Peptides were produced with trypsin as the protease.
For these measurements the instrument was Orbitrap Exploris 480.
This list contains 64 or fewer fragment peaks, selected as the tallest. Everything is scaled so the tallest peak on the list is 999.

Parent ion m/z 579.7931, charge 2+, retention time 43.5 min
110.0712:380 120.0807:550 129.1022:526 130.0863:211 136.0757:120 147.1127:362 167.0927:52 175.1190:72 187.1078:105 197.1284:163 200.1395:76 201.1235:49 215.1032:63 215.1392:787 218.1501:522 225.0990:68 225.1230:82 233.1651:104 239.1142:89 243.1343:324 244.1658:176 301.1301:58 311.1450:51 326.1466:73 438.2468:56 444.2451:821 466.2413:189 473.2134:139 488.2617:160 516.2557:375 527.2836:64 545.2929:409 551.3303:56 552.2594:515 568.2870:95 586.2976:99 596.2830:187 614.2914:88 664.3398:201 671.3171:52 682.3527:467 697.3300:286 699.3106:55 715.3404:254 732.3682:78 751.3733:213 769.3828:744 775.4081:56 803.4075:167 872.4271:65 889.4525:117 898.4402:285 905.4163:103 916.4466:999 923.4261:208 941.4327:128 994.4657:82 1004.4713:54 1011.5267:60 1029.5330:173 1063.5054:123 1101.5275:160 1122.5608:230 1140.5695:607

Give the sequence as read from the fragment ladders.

The precursor at m/z 579.7931, charge 2+, has a neutral mass of 1157.572 Da.

y-ion series, C-terminus onward, starting at 19.018 (water plus a proton):
y1 147.1127: +128.0949 = K
y2 218.1501: +71.0374 = A
y4 444.2451: +226.0950 = possibly E + P (order not shown)
y5 545.2929: +101.0478 = T
y6 682.3527: +137.0598 = H
y7 769.3828: +87.0301 = S
y8 916.4466: +147.0638 = F
y9 1029.5330: +113.0864 = L/I
Subtract the last y ion from the whole peptide (MH+): 129.05 = E

The b ions, taken from the N-terminus, build up from a proton (1.007):
b2 243.1343: +242.1270 = possibly E + L/I, or K + N (order not shown)
b? 614.2914: +371.1571 = an unread stretch
b? 715.3404: +101.0490 = T
b? 941.4327: +226.0923 = possibly E + P (order not shown)
Subtract the last b ion from the whole peptide (MH+, less water): 199.14 = possibly A + K (order not shown)

The steps fix ELFSHT<gap 226.0923>AK, where a mass stands for residues that they leave open. Any L could be I.

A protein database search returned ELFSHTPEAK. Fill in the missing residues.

226.0923 = PE (calculated 226.095)
The whole peptide comes to 1157.572 Da, against 1157.572 measured.

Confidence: 99%
Peaks accounted for: 110.07 Imm-H; 120.08 Imm-F; 129.10 y1-H2O; 130.09 y1-NH3; 147.11 y1; 200.14 y2-H2O; 201.12 y2-NH3; 215.14 a2; 218.15 y2; 225.10 int SH; 225.12 b2-H2O; 239.11 int HT; 243.13 b2; 326.15 int SHT; 444.25 y4; 473.21 int FSHT; 527.28 y5-H2O; 545.29 y5; 586.30 a5; 596.28 b5-H2O; 614.29 b5; 664.34 y6-H2O; 682.35 y6; 697.33 b6-H2O; 715.34 b6; 751.37 y7-H2O; 769.38 y7; 898.44 y8-H2O; 916.45 y8; 923.43 b8-H2O; 941.43 b8; 994.47 b9-H2O; 1011.53 y9-H2O; 1029.53 y9